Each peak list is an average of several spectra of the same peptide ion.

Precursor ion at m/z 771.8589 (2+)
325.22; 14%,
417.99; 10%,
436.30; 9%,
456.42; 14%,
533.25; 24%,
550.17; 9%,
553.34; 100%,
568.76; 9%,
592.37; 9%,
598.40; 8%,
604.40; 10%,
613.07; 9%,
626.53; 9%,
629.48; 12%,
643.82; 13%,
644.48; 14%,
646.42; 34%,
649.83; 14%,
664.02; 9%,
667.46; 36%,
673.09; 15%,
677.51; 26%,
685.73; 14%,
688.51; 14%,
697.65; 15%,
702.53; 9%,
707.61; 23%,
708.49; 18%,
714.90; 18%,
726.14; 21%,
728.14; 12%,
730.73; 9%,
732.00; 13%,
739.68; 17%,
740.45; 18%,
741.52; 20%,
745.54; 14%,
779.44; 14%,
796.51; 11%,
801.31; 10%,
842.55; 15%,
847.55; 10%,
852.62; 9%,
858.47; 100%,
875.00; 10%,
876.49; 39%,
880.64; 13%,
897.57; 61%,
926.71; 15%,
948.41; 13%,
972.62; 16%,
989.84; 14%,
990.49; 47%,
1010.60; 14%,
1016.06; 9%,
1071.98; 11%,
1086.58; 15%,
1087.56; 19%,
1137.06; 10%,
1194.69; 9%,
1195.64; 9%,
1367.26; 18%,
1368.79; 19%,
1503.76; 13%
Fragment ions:
456.42 y4
553.34 y5 +P
667.46 y6 +N
796.51 y7 +E
897.57 y8 +T
1010.60 y9 +L
613.07 y11²⁺ +DV
677.51 y12²⁺ +E
533.25 b4
646.42 b5 +L
876.49 b7 +TE
990.49 b8 +N
1087.56 b9 +P
1368.79 b12 +PPS
779.44 y7-NH3
858.47 b7-H2O
Peptide: [Acetyl]-M[Oxidation]EDVLTENPPPSR
Posterior probability: 99%
Mods: acetylation on the N-terminus and oxidation on M1
Monoisotopic mass: 1541.7032 Da
Share of listed intensity explained: 48%
Stretches of unproven order: D3-V4, P10-S12

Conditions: Sample source (organism): Arabidopsis thaliana. Fragment ions were generated by CID. The fragment scans are low resolution (about ±0.5 m/z).